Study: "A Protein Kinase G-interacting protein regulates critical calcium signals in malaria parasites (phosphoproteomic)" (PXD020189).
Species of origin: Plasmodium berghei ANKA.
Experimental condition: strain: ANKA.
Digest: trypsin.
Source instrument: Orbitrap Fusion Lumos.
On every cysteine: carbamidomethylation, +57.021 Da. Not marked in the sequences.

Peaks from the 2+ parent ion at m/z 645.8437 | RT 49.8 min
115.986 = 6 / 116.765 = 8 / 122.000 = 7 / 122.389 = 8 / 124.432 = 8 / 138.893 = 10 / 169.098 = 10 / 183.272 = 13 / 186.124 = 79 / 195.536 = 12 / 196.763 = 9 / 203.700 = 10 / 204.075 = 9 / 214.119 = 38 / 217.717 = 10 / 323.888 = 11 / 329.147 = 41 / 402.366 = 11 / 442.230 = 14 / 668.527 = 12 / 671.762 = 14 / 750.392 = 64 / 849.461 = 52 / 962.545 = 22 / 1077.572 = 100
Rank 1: NVDIVNQGIYR (90%)
Modified residues: none
Molecular formula: C56H91N17O18
Precursor mass error: +0.0 ppm
Intensity explained: 71%
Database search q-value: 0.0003
Protein: DNA-directed DNA polymerase (PBANKA_1129100, A0A509AL31)
Protein positions: 2137-2147
Taxon: Plasmodium berghei
Precursor neutral mass: 1289.673 Da
Interpreted peaks: 750.392 = y6 | 849.461 = y7 +V | 962.545 = y8 +I | 1077.572 = y9 +D | 214.119 = b2 +NV | 329.147 = b3 +D | 442.230 = b4 +I | 186.124 = a2